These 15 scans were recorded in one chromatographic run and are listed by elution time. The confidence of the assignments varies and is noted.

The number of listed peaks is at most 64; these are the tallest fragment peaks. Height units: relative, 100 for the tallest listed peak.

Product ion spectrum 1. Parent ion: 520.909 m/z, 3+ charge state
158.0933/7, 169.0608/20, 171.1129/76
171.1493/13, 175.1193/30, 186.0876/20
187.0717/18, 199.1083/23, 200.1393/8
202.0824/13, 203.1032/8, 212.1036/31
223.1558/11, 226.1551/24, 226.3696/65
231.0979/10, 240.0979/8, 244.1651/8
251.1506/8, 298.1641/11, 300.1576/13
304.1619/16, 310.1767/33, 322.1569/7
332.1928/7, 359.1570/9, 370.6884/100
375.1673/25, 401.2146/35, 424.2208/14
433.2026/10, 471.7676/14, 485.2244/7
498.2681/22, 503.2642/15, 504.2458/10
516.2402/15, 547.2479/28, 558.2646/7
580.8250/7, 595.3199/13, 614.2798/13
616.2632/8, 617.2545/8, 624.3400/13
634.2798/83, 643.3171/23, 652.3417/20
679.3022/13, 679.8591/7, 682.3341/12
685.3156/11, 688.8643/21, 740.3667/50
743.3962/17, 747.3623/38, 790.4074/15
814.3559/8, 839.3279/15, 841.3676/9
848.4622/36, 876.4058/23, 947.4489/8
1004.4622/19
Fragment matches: {"y(1) +R": 175.1193, "y(2) +E": 304.1619, "y(3) +E": 433.2026, "y(4) +N": 547.2479, "y(5) +S": 634.2798, "y(6) +L": 747.3623, "y(7) +E": 876.4058, "y(8) +A": 947.4489, "y(9) +G": 1004.4622, "b(2) +(fo)-AV": 199.1083, "b(3) +T": 300.1576, "b(6) +EQG": 614.2798, "b(7) +A": 685.3156, "b(8) +E": 814.3559, "y(1)-NH3": 158.0933, "y(5)-H2O": 616.2632, "y(5)-NH3": 617.2545, "a(2)": 171.1129, "int(TEQ)": 359.1570}
Proposed peptide: (fo)-AVTEQGAELSNEER
Chance of being right: 50%
Also possible: AVT(fo)EQGAELSNEER (prob. 35%)
The doubt is over which residue is modified.

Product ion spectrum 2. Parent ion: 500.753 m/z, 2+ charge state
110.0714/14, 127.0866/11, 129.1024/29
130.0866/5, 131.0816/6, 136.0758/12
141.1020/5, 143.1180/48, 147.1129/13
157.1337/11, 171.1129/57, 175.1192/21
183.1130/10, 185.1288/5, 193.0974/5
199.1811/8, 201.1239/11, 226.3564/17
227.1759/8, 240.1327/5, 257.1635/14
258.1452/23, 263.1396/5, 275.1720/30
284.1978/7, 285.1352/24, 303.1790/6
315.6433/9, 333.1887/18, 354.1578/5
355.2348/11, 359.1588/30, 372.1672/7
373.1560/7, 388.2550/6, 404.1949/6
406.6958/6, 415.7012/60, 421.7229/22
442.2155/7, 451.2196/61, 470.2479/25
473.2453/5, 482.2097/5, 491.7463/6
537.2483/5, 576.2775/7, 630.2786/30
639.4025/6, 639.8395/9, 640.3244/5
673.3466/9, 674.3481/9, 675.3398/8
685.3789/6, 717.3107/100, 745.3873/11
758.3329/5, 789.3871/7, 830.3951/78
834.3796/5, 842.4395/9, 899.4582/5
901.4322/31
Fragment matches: {"y(1) +R": 175.1192, "y(3) +GT": 333.1887, "y(4) +H": 470.2479, "y(5) +C(cam)": 630.2786, "y(5)²⁺": 315.6433, "y(6) +S": 717.3107, "y(6)²⁺": 359.1588, "y(7) +L": 830.3951, "y(7)²⁺": 415.7012, "y(8) +A": 901.4322, "y(8)²⁺": 451.2196, "b(2) +VA": 171.1129, "b(3) +L": 284.1978, "y(7)-H2O²⁺": 406.6958, "y(8)-H2O²⁺": 442.2155, "a(2)": 143.1180, "prec-H2O²⁺": 491.7463, "int(AL-CO)": 157.1337, "int(LS-H2O)": 183.1130, "int(AL)": 185.1288, "int(LS)": 201.1239, "imm H": 110.0714}
Proposed peptide: VALSC(cam)HGTR
Chance of being right: 99%
Also possible: none
PTMs: carbamidomethylation on C5
Bonds covered: 7 of 8
Order taken from the database: G7-T8

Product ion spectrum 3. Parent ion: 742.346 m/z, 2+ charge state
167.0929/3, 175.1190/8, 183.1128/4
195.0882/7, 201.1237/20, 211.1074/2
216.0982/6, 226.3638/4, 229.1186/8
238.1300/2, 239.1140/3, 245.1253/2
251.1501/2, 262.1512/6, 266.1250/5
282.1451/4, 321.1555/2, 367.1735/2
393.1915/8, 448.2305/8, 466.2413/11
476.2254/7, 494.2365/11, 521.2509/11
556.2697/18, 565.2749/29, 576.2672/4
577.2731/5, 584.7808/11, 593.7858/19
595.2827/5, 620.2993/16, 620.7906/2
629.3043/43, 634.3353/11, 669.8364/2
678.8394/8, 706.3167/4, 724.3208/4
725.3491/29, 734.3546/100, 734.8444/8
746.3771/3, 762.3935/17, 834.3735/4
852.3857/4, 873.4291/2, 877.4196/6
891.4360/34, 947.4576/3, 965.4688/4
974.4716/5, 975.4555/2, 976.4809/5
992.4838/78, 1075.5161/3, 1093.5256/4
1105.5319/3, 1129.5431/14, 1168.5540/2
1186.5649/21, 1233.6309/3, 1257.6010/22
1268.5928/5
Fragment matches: {"y(6)": 746.3771, "y(7) +M": 877.4196, "y(8) +V": 976.4809, "y(9) +E": 1105.5319, "y(10) +Y": 1268.5928, "b(2) +SQ": 216.0982}
Proposed peptide: SQYEVMAEQ(deam)NRK
Chance of being right: 30%
Also possible: SQYEVMAEQN(deam)RK (prob. 25%)
The doubt is over which residue is modified.

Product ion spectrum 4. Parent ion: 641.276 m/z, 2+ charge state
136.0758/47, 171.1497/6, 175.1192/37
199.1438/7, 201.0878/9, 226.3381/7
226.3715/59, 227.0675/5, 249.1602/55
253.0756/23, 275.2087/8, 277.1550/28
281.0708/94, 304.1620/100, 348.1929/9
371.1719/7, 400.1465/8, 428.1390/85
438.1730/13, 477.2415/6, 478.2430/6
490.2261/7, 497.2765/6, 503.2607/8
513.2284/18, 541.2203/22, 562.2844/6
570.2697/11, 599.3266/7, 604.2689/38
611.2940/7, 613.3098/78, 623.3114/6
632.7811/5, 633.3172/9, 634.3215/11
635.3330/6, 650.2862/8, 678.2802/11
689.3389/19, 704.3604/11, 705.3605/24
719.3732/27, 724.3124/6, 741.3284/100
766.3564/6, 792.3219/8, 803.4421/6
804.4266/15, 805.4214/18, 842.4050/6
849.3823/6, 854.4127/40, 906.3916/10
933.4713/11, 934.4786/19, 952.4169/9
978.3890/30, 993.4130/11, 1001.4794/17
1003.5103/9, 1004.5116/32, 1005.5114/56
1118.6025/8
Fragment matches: {"y(1) +R": 175.1192, "y(2) +E": 304.1620, "y(4) +AD": 490.2261, "y(5) +N": 604.2689, "y(6) +H": 741.3284, "y(6)²⁺": 371.1719, "y(7) +I": 854.4127, "y(8) +F": 1001.4794, "b(2) +C(pyrocam)H": 281.0708, "b(3) +F": 428.1390, "b(4) +I": 541.2203, "b(5) +H": 678.2802, "b(6) +N": 792.3219, "b(8) +AD": 978.3890, "a(2)": 253.0756, "a(3)": 400.1465, "a(4)": 513.2284, "a(5)": 650.2862, "int(HNAD)": 438.1730}
Proposed peptide: C(pyrocam)HFIHNADER
Chance of being right: 75%
Also possible: none

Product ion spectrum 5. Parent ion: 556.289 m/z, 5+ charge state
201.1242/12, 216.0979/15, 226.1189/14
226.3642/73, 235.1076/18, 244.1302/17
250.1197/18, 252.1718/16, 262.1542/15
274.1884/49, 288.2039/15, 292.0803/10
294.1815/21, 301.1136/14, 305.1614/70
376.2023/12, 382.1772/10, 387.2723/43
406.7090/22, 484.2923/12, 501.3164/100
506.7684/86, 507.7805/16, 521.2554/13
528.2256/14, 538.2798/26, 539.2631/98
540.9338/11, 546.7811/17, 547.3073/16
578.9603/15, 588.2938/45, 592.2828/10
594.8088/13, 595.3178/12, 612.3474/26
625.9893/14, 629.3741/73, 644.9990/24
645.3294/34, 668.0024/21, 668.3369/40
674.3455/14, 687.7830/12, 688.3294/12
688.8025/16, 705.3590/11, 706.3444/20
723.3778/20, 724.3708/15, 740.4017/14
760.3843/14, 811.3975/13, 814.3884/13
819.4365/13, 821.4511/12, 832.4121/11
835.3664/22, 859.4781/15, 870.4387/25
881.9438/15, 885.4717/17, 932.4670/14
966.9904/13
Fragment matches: {"y(2) +VR": 274.1884, "y(3) +L": 387.2723, "y(4) +N": 501.3164, "y(5) +Q": 629.3741, "b(3) +AAT": 244.1302, "b(9)": 932.4670, "b(11)²⁺ +QK": 594.8088, "b(17)²⁺": 881.9438, "b(17)³⁺": 588.2938, "b(18)³⁺ +L": 625.9893, "b(19)²⁺ +G": 966.9904, "b(19)³⁺": 644.9990, "y(4)-NH3": 484.2923, "y(5)-NH3": 612.3474, "y(6)-NH3": 740.4017, "b(3)-H2O": 226.1189, "b(19)³⁺ M+1": 645.3294}
Proposed peptide: AATLHVHSDQKPPHDGALGSQQNLVR with an M+1 precursor
Chance of being right: 70%
Also possible: AATLHVHSDQKPPHDGALGSQ(deam)QNLVR (prob. 20%)
A deamidated peptide is hard to tell from a heavier isotope of the unmodified one.

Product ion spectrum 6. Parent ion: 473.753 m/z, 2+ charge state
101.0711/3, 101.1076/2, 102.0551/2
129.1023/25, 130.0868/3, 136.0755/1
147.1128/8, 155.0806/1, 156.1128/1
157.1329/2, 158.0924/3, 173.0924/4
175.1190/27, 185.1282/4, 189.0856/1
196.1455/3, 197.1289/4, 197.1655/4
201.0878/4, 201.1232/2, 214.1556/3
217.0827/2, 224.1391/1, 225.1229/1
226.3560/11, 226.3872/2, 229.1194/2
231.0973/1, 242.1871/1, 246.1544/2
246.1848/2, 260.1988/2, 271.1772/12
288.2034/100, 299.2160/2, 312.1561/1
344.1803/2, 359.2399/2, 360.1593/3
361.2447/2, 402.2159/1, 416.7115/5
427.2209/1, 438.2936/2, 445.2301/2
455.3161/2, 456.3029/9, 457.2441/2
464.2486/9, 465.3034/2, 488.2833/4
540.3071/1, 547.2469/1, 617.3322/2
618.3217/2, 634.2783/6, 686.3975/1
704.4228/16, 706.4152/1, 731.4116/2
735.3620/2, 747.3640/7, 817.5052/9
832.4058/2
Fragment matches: {"y(1) +R": 175.1190, "y(2) +A": 246.1544, "y(3) +L": 359.2399, "y(4) +E": 488.2833, "y(1)-NH3": 158.0924, "b(3)-NH3": 312.1561, "a(1)": 101.1076, "prec-H2O²⁺": 464.2486, "imm E": 102.0551}
Proposed peptide: KEAEELAR with an M+1 precursor
Chance of being right: 90%
Also possible: none
PTMs: none
Bonds covered: 4 of 7
Order taken from the database: K1-E4

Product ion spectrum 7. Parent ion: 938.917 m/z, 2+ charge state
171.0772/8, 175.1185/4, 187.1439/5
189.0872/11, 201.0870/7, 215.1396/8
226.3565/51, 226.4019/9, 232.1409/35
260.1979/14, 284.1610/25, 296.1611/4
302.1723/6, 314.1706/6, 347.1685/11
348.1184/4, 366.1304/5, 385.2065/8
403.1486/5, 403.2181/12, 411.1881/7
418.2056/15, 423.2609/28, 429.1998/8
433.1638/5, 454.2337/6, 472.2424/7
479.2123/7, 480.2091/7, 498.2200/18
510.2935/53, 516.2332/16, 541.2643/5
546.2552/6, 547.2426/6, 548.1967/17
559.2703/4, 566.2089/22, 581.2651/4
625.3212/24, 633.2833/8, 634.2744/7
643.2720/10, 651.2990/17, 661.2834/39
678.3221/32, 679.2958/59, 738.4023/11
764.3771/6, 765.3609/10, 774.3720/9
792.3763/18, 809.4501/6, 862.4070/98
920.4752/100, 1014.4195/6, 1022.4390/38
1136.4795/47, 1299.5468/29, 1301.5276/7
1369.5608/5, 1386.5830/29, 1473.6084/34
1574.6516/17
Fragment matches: {"y(1) +R": 175.1185, "y(2) +G": 232.1409, "y(3) +D": 347.1685, "y(4) +A": 418.2056, "y(5) +Y": 581.2651, "y(6) +P": 678.3221, "y(7) +S": 765.3609, "y(8) +P": 862.4070, "y(9) +C(cam)": 1022.4390, "y(10) +N": 1136.4795, "y(11) +Y": 1299.5468, "y(12) +S": 1386.5830, "y(13) +S": 1473.6084, "y(14) +T": 1574.6516, "b(2) +ST": 189.0872, "b(3) +L": 302.1723, "b(4) +T": 403.2181, "b(9)": 1014.4195, "y(12)-NH3": 1369.5608, "b(2)-H2O": 171.0772, "b(3)-H2O": 284.1610, "b(4)-H2O": 385.2065, "b(5)-H2O": 472.2424, "b(6)-H2O": 559.2703, "int(TL-CO)": 187.1439, "int(TL)": 215.1396}
Proposed peptide: STLTSSYNC(cam)PSPYADGR with an M+1 precursor
Chance of being right: 99%
Also possible: none
PTMs: carbamidomethylation on C9
Bonds covered: 15 of 16
Order taken from the database: S1-T2

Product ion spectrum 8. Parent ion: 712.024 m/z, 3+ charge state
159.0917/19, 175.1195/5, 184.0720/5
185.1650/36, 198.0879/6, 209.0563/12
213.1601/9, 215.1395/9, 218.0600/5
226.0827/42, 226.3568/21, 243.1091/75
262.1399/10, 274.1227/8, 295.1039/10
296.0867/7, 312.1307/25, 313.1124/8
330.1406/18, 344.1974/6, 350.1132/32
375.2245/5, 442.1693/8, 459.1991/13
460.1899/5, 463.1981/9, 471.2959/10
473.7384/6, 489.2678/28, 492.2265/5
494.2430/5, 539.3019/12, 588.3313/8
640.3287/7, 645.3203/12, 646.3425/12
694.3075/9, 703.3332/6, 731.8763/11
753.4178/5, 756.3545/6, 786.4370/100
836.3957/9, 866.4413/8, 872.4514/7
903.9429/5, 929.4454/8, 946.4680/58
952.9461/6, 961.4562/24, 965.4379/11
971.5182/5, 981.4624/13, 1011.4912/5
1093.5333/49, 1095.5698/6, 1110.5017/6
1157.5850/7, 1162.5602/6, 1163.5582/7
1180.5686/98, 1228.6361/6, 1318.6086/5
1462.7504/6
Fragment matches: none made
Proposed peptide: no peptide assigned

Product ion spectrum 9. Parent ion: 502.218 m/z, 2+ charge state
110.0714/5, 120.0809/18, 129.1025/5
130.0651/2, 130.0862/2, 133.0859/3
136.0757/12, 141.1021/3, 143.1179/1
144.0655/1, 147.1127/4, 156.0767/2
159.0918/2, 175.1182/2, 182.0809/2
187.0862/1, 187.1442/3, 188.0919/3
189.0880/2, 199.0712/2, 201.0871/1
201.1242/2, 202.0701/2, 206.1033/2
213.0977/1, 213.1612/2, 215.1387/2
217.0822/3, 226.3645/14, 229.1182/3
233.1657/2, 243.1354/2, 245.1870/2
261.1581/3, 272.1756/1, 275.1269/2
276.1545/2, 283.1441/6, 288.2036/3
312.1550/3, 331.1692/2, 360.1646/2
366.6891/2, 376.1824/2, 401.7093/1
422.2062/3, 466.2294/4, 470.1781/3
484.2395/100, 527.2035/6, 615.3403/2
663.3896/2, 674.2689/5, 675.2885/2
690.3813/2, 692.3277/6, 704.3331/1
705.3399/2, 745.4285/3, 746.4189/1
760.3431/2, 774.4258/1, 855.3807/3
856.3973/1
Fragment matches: {"y(1) +H": 156.0767, "y(2) +G": 213.0977, "y(4) +PC(cam)": 470.1781, "y(5) +G": 527.2035, "y(6) +F": 674.2689, "b(2) +DT": 217.0822, "b(2)-H2O": 199.0712, "b(3)-H2O": 312.1550, "a(2)": 189.0880, "imm H": 110.0714, "imm F": 120.0809}
Proposed peptide: DTLFGPC(cam)GH
Chance of being right: 90%
Also possible: none
PTMs: carbamidomethylation on C7
Bonds covered: 6 of 8
Order taken from the database: D1-T2, P6-C7

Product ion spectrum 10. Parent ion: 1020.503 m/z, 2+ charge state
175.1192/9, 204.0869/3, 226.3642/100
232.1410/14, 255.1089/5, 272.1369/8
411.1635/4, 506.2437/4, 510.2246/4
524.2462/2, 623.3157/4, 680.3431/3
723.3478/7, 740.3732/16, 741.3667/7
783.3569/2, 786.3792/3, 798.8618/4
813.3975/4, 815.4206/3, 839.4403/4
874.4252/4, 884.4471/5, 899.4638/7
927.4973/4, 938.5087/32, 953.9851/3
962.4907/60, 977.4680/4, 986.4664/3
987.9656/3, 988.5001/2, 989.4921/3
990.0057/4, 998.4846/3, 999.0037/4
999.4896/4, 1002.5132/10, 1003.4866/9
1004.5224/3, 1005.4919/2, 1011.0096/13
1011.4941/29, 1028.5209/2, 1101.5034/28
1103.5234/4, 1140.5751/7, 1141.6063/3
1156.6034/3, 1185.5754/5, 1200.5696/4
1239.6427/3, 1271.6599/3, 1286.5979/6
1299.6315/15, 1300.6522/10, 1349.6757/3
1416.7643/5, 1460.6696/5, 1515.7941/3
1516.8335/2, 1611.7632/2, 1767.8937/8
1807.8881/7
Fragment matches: {"y(1) +R": 175.1192, "y(2) +G": 232.1410, "y(8)": 740.3732, "y(9) +V": 839.4403, "y(10) +V": 938.5087, "y(12) +SD": 1140.5751, "y(13) +V": 1239.6427, "y(19)": 1767.8937, "y(19)²⁺": 884.4471, "y(20)²⁺ +R": 962.4907, "b(2) +DR": 272.1369, "b(10)": 986.4664, "b(11) +D": 1101.5034, "b(12) +V": 1200.5696, "b(13) +V": 1299.6315, "b(19)": 1807.8881, "y(8)-NH3": 723.3478, "y(20)-NH3²⁺": 953.9851, "b(2)-NH3": 255.1089, "b(8)-NH3": 783.3569, "prec-H2O²⁺": 1011.0096, "prec-NH3²⁺": 1011.4941}
Proposed peptide: DRPGGSMVVSDVVPGGPAEGR with an M+1 precursor
Chance of being right: 99%
Also possible: none
PTMs: none
Bonds covered: 10 of 20
Order taken from the database: P3-V8, P14-E19

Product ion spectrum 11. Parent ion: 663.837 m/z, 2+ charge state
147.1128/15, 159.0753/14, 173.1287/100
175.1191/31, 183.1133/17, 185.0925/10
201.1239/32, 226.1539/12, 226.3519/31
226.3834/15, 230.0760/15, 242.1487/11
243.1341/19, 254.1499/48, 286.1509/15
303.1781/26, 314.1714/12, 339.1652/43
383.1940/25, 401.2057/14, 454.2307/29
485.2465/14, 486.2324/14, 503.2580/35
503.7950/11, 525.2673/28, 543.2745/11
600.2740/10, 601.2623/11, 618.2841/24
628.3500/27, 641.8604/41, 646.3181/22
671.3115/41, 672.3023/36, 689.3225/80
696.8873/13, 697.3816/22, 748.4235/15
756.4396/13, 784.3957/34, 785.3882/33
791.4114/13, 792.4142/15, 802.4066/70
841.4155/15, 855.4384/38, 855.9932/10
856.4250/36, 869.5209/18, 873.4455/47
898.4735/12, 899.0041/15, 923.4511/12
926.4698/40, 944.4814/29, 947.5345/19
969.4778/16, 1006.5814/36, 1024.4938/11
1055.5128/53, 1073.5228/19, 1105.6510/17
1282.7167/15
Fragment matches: {"y(1) +R": 175.1191, "y(2) +Q": 303.1781, "y(4) +AE": 503.2580, "y(5) +D": 618.2841, "y(6) +A": 689.3225, "y(7) +I": 802.4066, "y(8) +A": 873.4455, "y(9) +A": 944.4814, "y(10) +E(-h2o)": 1055.5128, "b(2) +AS": 159.0753, "b(4) +LE(-h2o)": 383.1940, "b(5) +A": 454.2307, "b(6) +A": 525.2673, "b(11)": 1024.4938, "y(2)-NH3": 286.1509, "y(4)-H2O": 485.2465, "y(4)-NH3": 486.2324, "y(5)-H2O": 600.2740, "y(5)-NH3": 601.2623, "y(6)-H2O": 671.3115, "y(6)-NH3": 672.3023, "y(7)-H2O": 784.3957, "y(8)-H2O": 855.4384, "y(8)-NH3": 856.4250, "y(9)-H2O": 926.4698, "b(3)-H2O": 254.1499, "int(SL-CO)": 173.1287, "int(SL-H2O)": 183.1133, "int(SL)": 201.1239}
Proposed peptide: ASLE(-h2o)AAIADAEQR
Chance of being right: 35%
Also possible: AS(-h2o)LEAAIADAEQR (prob. 25%)
The doubt is over which residue is modified.

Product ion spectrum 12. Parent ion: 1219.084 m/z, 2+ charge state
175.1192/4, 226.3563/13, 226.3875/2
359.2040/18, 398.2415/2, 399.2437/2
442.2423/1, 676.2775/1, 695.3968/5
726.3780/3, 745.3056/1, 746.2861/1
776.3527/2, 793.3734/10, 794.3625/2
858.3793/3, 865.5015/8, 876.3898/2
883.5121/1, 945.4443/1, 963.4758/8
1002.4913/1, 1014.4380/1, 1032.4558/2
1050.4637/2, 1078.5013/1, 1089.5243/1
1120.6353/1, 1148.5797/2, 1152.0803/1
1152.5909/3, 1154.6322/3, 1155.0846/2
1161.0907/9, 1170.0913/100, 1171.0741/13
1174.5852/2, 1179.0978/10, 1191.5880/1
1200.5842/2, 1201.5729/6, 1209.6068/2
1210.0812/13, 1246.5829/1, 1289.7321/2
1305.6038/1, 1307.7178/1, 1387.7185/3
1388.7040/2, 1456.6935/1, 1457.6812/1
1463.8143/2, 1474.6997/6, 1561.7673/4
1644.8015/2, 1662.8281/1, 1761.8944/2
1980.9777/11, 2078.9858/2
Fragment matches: {"y(1) +R": 175.1192, "y(3) +PS": 359.2040, "y(6) +PRT(ph)": 793.3734, "y(8) +AV": 963.4758, "y(9) +D": 1078.5013, "y(10) +L": 1191.5880, "y(12) +PV": 1387.7185, "y(14) +SS": 1561.7673, "y(16) +SI": 1761.8944, "y(18)²⁺ +NQ": 1002.4913, "y(20)²⁺ +SS": 1089.5243, "b(7)": 676.2775, "b(9) +SI": 876.3898, "b(11) +SS": 1050.4637, "b(13) +PV": 1246.5829, "b(15) +LD": 1474.6997, "b(17) +AV": 1644.8015, "b(20) +PRT(ph)": 2078.9858, "y(4)-H3PO4": 442.2423, "y(6)-H3PO4": 695.3968, "y(6)-NH3": 776.3527, "y(8)-H3PO4": 865.5015, "y(12)-H3PO4": 1289.7321, "y(14)-H3PO4": 1463.8143, "b(8)-H2O": 745.3056, "b(8)-NH3": 746.2861, "b(9)-H2O": 858.3793, "b(11)-H2O": 1032.4558, "b(15)-H2O": 1456.6935, "b(15)-NH3": 1457.6812, "b(20)-H3PO4": 1980.9777, "prec-H3PO4²⁺": 1170.0913, "prec-H2O²⁺": 1210.0812}
Proposed peptide: AGMSSNQSISSPVLDAVPRT(ph)PSR
Chance of being right: 90%
Also possible: none
PTMs: phosphorylation on T20
Bonds covered: 11 of 22
Order taken from the database: A1-M3, N6-Q7, S8-I9, P12-V13, A16-V17, P18-T20, P21-S22

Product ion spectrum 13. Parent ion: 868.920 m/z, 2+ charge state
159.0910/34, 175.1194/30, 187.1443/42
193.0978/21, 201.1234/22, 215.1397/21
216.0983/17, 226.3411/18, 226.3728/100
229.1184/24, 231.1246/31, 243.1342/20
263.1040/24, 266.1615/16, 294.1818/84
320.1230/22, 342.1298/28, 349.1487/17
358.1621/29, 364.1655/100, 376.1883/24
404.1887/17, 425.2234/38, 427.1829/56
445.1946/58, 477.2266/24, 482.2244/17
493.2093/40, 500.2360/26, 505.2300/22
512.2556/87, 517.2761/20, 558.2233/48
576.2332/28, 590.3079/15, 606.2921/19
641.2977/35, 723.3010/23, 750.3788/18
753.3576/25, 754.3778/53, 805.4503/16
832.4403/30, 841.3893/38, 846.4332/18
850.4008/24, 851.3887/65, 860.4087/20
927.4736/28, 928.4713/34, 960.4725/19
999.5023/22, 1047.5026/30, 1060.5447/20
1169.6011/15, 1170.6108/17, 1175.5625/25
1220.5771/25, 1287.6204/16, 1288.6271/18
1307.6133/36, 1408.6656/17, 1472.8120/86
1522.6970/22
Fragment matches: {"y(1) +R": 175.1194, "y(4) +AAC(cam)": 477.2266, "y(5) +L": 590.3079, "y(7) +EL": 832.4403, "y(9) +DI": 1060.5447, "y(10) +C(cam)": 1220.5771, "y(11) +S": 1307.6133, "y(12) +T": 1408.6656, "y(13) +N": 1522.6970, "b(2) +TI": 215.1397, "b(5)-NH3": 500.2360, "a(2)": 187.1443, "prec-NH3²⁺": 860.4087}
Proposed peptide: TINTSC(cam)DIELLAAC(cam)R
Chance of being right: 99%
Also possible: none
PTMs: carbamidomethylation on C6 and carbamidomethylation on C14
Bonds covered: 9 of 14
Order taken from the database: T1-I2, D7-I8, E9-L10, A12-C14

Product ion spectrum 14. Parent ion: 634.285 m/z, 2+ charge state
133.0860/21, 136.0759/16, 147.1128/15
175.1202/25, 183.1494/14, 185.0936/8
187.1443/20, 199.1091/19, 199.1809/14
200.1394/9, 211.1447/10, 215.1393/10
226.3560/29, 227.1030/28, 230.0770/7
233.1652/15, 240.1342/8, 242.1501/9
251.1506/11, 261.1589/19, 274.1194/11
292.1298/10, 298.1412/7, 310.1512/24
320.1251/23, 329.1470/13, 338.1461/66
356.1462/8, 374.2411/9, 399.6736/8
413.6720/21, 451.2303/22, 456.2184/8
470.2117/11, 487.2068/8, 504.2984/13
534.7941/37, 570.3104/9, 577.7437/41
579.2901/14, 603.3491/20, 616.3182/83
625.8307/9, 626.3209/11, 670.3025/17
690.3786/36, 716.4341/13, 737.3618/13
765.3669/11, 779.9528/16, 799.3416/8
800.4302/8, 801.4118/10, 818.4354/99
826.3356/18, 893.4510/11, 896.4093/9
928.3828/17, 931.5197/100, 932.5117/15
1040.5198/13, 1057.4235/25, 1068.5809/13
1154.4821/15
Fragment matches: {"y(2) +FY": 329.1470, "y(5) +FGH": 670.3025, "y(6) +E": 799.3416, "y(7) +E": 928.3828, "y(8) +E": 1057.4235, "y(9) +P": 1154.4821, "y(9)²⁺": 577.7437, "b(2) +LP": 211.1447, "b(8)²⁺": 470.2117, "a(2)": 183.1494, "imm Y": 136.0759}
Proposed peptide: LPEEEFGHFY
Chance of being right: 90%
Also possible: none
PTMs: none
Bonds covered: 6 of 9
Order taken from the database: F6-H8, F9-Y10

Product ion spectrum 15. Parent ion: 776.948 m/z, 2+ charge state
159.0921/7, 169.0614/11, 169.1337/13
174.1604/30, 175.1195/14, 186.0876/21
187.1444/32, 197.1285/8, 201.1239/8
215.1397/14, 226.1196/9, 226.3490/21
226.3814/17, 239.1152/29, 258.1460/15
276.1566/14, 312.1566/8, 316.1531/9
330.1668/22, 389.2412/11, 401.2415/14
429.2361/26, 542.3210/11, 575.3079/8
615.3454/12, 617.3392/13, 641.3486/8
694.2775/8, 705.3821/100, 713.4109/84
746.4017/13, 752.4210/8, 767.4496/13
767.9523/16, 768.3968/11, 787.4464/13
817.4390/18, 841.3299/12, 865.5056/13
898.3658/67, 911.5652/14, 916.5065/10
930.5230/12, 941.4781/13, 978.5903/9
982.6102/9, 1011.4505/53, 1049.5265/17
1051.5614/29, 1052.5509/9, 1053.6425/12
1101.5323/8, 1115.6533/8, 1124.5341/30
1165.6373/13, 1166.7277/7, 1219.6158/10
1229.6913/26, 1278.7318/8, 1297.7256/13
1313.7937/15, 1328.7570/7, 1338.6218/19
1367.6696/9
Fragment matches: {"y(2) +EK": 276.1566, "y(3) +L": 389.2412, "y(8)": 911.5652, "y(9) +A": 982.6102, "y(10) +A": 1053.6425, "y(11) +L": 1166.7277, "y(12) +F": 1313.7937, "b(2) +HT": 239.1152, "b(6)": 641.3486, "y(2)-H2O": 258.1460, "prec-H2O²⁺": 767.4496, "prec-NH3²⁺": 767.9523}
Proposed peptide: HTFLAAPAQLLLEK with an M+1 precursor
Chance of being right: 90%
Also possible: none
PTMs: none
Bonds covered: 7 of 13
Order taken from the database: H1-T2, P7-L11, E13-K14

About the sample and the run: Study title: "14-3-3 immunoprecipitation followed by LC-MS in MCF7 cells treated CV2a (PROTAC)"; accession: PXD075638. The sample originates from Homo sapiens. The sample: strain: MCF7; material: cells; extract: pan-14-3-3 immunoprecipitation. Proteins were cut into peptides with trypsin. Peptides were fragmented with HCD and the spectra were recorded on Orbitrap Exploris 480.